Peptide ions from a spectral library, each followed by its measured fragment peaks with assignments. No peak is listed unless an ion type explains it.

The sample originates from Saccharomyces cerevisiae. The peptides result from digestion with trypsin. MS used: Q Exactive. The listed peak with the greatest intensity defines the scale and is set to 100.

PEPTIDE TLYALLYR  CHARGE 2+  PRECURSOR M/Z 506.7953
74.061/8 (a1)
86.097/66 (imm. L/I)
136.076/40 (imm. Y)
175.119/14 (y1)
187.144/100 (a2)
207.112/6 (internal YA-CO)
215.139/23 (b2)
235.106/8 (internal YA)
249.159/3 (internal LY-CO)
277.154/2 (internal LY)
321.155/5 (y2-NH3)
338.182/6 (y2)
348.191/6 (internal LYA)
434.242/1 (y3-NH3)
451.266/7 (y3)
461.277/2 (internal LYAL)
564.349/19 (y4)
635.385/33 (y5)
798.448/71 (y6)
Confidence in the match: 99%

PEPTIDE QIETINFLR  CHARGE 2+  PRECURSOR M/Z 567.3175
84.045/17 (imm. E-H2O)
86.097/100 (imm. L/I)
87.056/6 (imm. N)
101.071/17 (a1)
102.055/17 (imm. E)
120.081/15 (imm. F)
158.092/3 (y1-NH3)
175.119/25 (y1)
197.128/24 (internal TI-H2O)
214.155/14 (a2)
215.139/7 (internal TI)
224.139/7 (b2-H2O)
225.123/7 (b2-NH3)
242.149/7 (b2)
288.204/4 (y2)
435.270/4 (y3)
549.315/19 (y4)
558.311/10 (precursor-H2O++)
662.397/14 (y5)
763.445/14 (y6)
874.479/3 (y7-H2O)
892.484/33 (y7)
Confidence in the match: 99%

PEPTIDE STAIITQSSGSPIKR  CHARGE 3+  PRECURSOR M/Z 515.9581
161.092/44 (a2)
171.076/62 (b2-H2O)
175.118/80 (y1)
189.086/31 (b2)
242.112/78 (b3-H2O)
260.123/23 (b3)
303.213/11 (y2)
471.259/11 (y9-H2O++)
471.754/26 (y9-NH3++)
513.350/30 (y4)
530.787/48 (y10++)
657.396/31 (y6)
679.391/23 (y13++)
744.433/32 (y7)
831.463/100 (y8)
959.521/33 (y9)
1060.568/30 (y10)
Confidence in the match: 99%

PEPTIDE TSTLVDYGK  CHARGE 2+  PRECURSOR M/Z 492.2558
72.081/38 (imm. V)
74.060/83 (a1)
84.081/37 (imm. K-NH3)
86.097/100 (imm. L/I)
129.102/50 (y1-H2O)
130.086/14 (y1-NH3)
136.075/37 (imm. Y)
147.112/30 (y1)
161.091/66 (a2)
171.076/18 (b2-H2O)
185.164/11 (internal LV-CO)
186.123/9 (y2-H2O)
187.143/26 (internal TL-CO)
189.086/38 (b2)
197.128/14 (internal TL-H2O)
204.134/27 (y2)
213.158/6 (internal LV)
215.138/18 (internal TL)
272.123/21 (b3-H2O)
328.185/8 (internal LVD)
347.690/5 (y6++)
367.196/59 (y3)
429.232/6 (internal TLVD)
482.222/48 (y4)
581.290/68 (y5)
694.375/41 (y6)
795.423/33 (y7)
882.448/8 (y8)
Confidence in the match: 99%

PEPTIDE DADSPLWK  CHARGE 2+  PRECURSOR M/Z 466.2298
70.066/28 (imm. P)
84.081/45 (imm. K-NH3)
86.097/100 (imm. L/I)
88.040/19 (a1)
129.102/40 (y1-H2O)
130.086/17 (y1-NH3)
147.113/31 (y1)
159.076/99 (a2)
159.091/7 (imm. W)
187.071/35 (b2)
298.176/5 (internal SPL)
302.098/6 (b3)
333.192/25 (y2)
397.221/6 (internal PLW)
413.201/7 (internal DSPL)
543.328/26 (y4)
630.359/15 (y5)
745.384/22 (y6)
Confidence in the match: 99%